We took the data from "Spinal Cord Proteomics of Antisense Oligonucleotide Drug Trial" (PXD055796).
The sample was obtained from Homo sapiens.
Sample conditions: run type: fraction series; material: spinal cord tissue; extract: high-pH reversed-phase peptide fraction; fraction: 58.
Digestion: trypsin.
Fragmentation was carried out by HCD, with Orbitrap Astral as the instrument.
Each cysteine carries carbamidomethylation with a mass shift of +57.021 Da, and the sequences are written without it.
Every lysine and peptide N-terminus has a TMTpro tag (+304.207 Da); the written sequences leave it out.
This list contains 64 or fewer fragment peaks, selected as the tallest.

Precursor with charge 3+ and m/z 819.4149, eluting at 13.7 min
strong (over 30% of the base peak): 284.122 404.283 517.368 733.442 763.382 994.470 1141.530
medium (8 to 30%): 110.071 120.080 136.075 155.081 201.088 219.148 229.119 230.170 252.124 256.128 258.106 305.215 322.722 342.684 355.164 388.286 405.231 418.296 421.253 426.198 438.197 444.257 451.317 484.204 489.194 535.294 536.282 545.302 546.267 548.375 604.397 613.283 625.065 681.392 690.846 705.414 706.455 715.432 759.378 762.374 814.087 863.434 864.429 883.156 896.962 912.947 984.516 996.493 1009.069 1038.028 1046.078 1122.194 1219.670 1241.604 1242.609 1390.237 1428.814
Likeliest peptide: VISEPGEAEVFMTPEDFVR (prob. 0.99)
Precursor error: -1.5 ppm | Explained intensity: 45% | Bonds covered: 10 of 18 | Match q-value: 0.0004 | Source protein: Calcium uptake protein 1, mitochondrial (MICU1, Q9BPX6) | Location: 136-154 | Residues the ladder does not order: P5-V10, P14-E15, F17-R19
Fragment assignments: {"b4+": 733.442, "EPG internal": 284.122, "b1+": 404.283, "y9+": 1141.530, "b2+": 517.368, "y8+": 994.470, "y6+": 762.374, "y3+": 421.253, "tag ion": 305.215, "PGEAE internal": 484.204, "imm F": 120.080, "b3+": 604.397, "b4-H2O+": 715.432, "GEA internal": 258.106, "y4+": 536.282, "PEDF internal": 489.194, "y7+": 863.434}